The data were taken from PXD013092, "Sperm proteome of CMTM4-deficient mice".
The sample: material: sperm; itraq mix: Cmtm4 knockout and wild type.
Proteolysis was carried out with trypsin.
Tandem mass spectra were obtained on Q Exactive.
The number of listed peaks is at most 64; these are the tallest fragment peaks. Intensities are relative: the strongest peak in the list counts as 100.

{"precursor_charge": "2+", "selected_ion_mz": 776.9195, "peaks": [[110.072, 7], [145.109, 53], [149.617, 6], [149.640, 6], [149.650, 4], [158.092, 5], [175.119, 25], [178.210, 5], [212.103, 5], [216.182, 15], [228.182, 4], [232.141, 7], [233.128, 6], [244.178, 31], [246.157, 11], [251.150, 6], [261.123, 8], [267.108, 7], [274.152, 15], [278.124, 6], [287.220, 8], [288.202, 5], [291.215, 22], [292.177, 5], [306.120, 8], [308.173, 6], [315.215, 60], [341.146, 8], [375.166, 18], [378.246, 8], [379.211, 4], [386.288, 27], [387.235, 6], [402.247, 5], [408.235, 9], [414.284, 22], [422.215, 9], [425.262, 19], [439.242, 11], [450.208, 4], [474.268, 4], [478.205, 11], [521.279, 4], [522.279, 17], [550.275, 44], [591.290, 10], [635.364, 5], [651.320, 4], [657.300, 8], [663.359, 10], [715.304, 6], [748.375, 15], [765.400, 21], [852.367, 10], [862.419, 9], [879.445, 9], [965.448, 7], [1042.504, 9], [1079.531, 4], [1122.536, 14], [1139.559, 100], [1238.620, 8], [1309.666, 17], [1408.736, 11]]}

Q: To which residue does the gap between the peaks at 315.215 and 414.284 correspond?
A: The interval measures 99.069 and matches valine (V), residue mass 99.068.

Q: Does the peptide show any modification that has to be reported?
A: Yes. Mods: an iTRAQ 4-plex tag on the N-terminus.

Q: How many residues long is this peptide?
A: Length: 12 residues.

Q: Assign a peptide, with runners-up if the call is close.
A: [iTRAQ4plex]-VAVPYNPNEHLR
Assignment confidence: very high, 99%

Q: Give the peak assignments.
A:
* 1139.559 = y9
* 315.215 = b2
* 145.109 = cleaved tag
* 244.178 = b1
* 386.288 = a3
* 175.119 = y1
* 414.284 = b3
* 765.400 = y6
* 425.262 = y3
* 375.166 = int PYN
* 1309.666 = y11
* 748.375 = y6-NH3
* 216.182 = a1
* 1122.536 = y9-NH3
* 478.205 = int PNEH
* 591.290 = int PNEHL
* 408.235 = y3-NH3
* 862.419 = y7-NH3
* 1042.504 = y8
* 879.445 = y7
* 341.146 = int PNE
* 287.220 = a2
* 261.123 = int PY
* 1238.620 = y10
* 110.072 = Imm-H
* 267.108 = int EH
* 251.150 = int HL
* 233.128 = int PY-CO
* 715.304 = int PYNPNE
* 212.103 = int NP
* 158.092 = y1-NH3
* 288.202 = y2
* 651.320 = y5-NH3

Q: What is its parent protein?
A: Zonadhesin (Zan, O88799), residues 4948 to 4959; the same sequence is also encoded elsewhere (other genes: 1).

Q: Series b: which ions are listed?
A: b1, b2 and b3.

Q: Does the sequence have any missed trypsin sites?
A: None present.